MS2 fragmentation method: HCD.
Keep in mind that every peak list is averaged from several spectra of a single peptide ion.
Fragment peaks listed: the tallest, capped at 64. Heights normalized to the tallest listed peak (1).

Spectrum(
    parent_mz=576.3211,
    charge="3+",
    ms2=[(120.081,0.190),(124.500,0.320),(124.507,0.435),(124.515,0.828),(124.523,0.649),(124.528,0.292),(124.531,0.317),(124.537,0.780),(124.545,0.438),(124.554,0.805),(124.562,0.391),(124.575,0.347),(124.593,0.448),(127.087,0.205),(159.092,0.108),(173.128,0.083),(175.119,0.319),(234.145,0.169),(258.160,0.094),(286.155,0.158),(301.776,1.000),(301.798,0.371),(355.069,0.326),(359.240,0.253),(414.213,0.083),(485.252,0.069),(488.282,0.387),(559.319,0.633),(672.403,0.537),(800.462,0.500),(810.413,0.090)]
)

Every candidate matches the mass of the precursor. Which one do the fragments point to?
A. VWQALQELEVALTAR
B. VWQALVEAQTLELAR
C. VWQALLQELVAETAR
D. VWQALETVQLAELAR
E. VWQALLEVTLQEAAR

D, i.e. VWQALETVQLAELAR.

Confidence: almost certain
Explained peaks:
* 175.12 = y_1
* 359.24 = y_3
* 488.28 = y_4
* 559.32 = y_5
* 672.40 = y_6
* 800.46 = y_7
* 286.16 = b_2
* 414.21 = b_3
* 485.25 = b_4
* 810.41 = b_7-H2O
* 258.16 = a_2
* 159.09 = W immonium